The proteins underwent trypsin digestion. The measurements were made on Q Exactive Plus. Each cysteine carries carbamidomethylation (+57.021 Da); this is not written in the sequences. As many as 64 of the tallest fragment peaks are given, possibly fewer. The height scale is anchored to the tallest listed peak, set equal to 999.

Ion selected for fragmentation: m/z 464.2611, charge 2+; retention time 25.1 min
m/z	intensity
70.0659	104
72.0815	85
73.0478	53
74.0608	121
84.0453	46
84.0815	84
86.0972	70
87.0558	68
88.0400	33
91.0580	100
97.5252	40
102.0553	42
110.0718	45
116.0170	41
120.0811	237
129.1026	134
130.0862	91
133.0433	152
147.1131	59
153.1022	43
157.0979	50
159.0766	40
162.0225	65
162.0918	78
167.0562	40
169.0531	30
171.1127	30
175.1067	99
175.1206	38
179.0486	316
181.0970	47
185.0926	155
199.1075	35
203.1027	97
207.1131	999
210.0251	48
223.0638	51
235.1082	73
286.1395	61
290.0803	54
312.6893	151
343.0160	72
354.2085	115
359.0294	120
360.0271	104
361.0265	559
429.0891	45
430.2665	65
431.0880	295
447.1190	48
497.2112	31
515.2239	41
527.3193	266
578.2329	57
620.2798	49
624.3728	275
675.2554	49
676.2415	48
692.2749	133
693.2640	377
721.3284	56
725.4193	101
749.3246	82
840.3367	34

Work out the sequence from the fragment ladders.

The precursor's neutral mass is 926.508 Da, given m/z 464.2611 and charge 2+.

y-ion series, C-terminus onward, starting at 19.018 (water plus a proton):
y1 147.1131: +128.0953 = K
y? 430.2665: +283.1534 = an unresolved gap
y? 527.3193: +97.0528 = P
y? 624.3728: +97.0535 = P
y? 725.4193: +101.0465 = T
Remainder from the last y ion to MH+: 202.10 = a mass that would fit A + M, or T + T

The steps fix [gap 202.10]TPP[gap 283.1534]K, where a mass stands for residues that they leave open.

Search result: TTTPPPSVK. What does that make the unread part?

- TT: calculated 202.095, observed 202.10
- PSV: calculated 283.153, observed 283.1534
The peptide's calculated mass is 926.507 Da.

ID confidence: high
Peak annotations: Imm-P 70.0659; Imm-V 72.0815; a1 74.0608; Imm-K-NH3 84.0815; y1-H2O 129.1026; y1-NH3 130.0862; y1 147.1131; a2 175.1067; b2-H2O 185.0926; b2 203.1027; b3-H2O 286.1395; y6++ 312.6893; y7-H2O++ 354.2085; y4 430.2665; y5 527.3193; y6 624.3728; y7 725.4193